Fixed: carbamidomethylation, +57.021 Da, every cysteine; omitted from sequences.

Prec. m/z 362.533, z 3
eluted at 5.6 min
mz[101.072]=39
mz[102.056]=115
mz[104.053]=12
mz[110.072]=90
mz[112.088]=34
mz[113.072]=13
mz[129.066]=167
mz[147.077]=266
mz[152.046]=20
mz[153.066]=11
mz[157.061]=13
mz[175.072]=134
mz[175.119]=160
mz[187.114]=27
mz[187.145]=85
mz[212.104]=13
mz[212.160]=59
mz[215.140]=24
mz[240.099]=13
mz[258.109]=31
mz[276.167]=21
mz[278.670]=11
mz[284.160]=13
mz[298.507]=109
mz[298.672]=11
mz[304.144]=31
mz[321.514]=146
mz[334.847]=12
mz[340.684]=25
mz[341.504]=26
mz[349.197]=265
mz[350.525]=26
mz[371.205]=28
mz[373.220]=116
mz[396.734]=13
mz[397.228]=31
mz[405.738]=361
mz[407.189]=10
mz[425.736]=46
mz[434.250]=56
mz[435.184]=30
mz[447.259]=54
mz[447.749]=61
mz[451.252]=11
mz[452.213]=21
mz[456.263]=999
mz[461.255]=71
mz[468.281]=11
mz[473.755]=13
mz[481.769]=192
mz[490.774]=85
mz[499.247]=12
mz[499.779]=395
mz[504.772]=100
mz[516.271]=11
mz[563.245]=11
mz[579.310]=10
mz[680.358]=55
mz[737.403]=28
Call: SSTLTQHRR
Estimated confidence: very strong, 99%
PTMs: none
Elemental formula: C43H76N18O15
Share of listed intensity explained: 67%
Bond coverage: 7 of 8
Precursor neutral mass: 1084.577 Da
Annotation: 456.26 [y7^2] | 499.78 [y8^2] | 405.74 [y6^2] | 147.08 [a2] | 349.20 [y5^2] | 175.12 [y1] | 175.07 [b2] | 110.07 [immonium H] | 187.15 [int TL-28] | 490.77 [y8-18^2] | 447.75 [y7-17^2] | 680.36 [y5-17] | 447.26 [y7-18^2] | 101.07 [immonium Q] | 112.09 [immonium R-17] | 258.11 [b3-18] | 397.23 [y6-17^2] | 340.68 [y5-17^2] | 215.14 [int TL] | 396.73 [y6-18^2] | 157.06 [b2-18] | 468.28 [y3] | 298.67 [y4^2] | 451.25 [y3-17] | 579.31 [y4-17]

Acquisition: The sample was prepared from Homo sapiens. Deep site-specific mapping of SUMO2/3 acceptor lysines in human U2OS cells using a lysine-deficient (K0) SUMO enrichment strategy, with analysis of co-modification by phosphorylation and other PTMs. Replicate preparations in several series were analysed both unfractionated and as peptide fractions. Peptides were produced with trypsin as the protease. Ions fragmented via HCD.